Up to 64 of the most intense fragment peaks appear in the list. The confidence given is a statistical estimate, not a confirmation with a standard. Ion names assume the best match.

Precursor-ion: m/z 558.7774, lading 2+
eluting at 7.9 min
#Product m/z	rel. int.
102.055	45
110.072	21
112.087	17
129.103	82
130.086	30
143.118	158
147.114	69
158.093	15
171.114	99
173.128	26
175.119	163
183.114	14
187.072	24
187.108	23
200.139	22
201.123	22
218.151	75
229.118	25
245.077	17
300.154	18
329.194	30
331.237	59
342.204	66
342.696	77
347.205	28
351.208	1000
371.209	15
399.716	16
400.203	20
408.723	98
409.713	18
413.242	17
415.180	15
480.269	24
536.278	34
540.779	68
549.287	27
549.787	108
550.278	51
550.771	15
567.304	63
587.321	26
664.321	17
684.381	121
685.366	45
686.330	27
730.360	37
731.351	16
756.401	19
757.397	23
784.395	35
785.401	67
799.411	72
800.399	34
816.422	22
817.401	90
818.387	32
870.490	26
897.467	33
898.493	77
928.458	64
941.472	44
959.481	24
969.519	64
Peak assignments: 175.119 is y1 +R; 480.269 is y4 +HPA; 567.304 is y5 +S; 730.360 is y6 +Y; 817.401 is y7 +S; 187.072 is b2 +EG; 300.154 is b3 +I; 158.093 is y1-17; 549.287 is y5-18; 550.278 is y5-17; 400.203 is y7-18^2; 102.055 is a1; 110.072 is imm. H; 112.087 is imm. R-17
Sequences that fit:
#1 EGISYSHPAR (confidence 0.99)
PTMs: none; Precursor mass error: +3.8 ppm; Explained intensity: 16%; Bonds covered: 6 of 9; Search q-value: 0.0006; Source protein: Mg-protoporphyrin IX chelatase (DEACI_4049, A0A8S0XD79); Precursor neutral mass: 1115.540 Da

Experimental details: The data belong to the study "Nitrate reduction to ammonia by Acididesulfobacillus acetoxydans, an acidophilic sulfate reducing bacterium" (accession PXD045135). The sample comes from Acididesulfobacillus acetoxydans. Digest: trypsin. The instrument in this experiment was Orbitrap Exploris 480; ions were fragmented by HCD.